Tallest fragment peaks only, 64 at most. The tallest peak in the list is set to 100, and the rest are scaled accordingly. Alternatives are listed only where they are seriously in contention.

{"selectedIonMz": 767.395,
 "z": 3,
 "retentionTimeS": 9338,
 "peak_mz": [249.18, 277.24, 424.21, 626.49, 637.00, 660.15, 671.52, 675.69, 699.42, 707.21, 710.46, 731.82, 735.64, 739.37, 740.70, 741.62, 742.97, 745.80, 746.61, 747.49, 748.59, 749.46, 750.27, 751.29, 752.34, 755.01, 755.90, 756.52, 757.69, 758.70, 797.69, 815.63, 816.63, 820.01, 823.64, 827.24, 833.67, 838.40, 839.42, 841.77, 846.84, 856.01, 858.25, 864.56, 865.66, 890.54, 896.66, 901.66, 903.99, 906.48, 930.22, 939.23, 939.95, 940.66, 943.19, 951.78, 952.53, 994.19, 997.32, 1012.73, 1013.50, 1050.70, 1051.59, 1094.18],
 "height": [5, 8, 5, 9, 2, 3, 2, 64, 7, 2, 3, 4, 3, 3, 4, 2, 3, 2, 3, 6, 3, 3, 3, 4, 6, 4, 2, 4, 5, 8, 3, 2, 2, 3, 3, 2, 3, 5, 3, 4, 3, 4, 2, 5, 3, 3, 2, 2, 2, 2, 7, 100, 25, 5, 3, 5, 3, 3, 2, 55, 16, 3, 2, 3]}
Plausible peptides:
  IYFPSGTYVHALLQDYTGVR (0.90)
Theoretical neutral mass: 2299.1637 Da
Bond coverage: 7 of 19
Explained peaks: y6 at 710.46 | y7 at 838.40 | y11 2+ at 637.00 | y16 2+ at 890.54 | y17 2+ at 939.23 | y17 3+ at 626.49 | y18 2+ at 1012.73 | y19 2+ at 1094.18 | b2 at 277.24 | b3 at 424.21 | a2 at 249.18 | b12 2+ or y18 3+ at 675.69 | y7 13C at 839.42

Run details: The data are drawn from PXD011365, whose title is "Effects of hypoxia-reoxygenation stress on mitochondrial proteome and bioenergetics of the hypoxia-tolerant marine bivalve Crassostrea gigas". The biological source of the sample is Magallana gigas. Sample details: material: gill mitochondria; extract: phosphoprotein-enriched mitochondrial proteins. The digestion used trypsin. The experiment used CID for fragmentation. Low-resolution MS/MS; allow 0.5 m/z on fragment masses.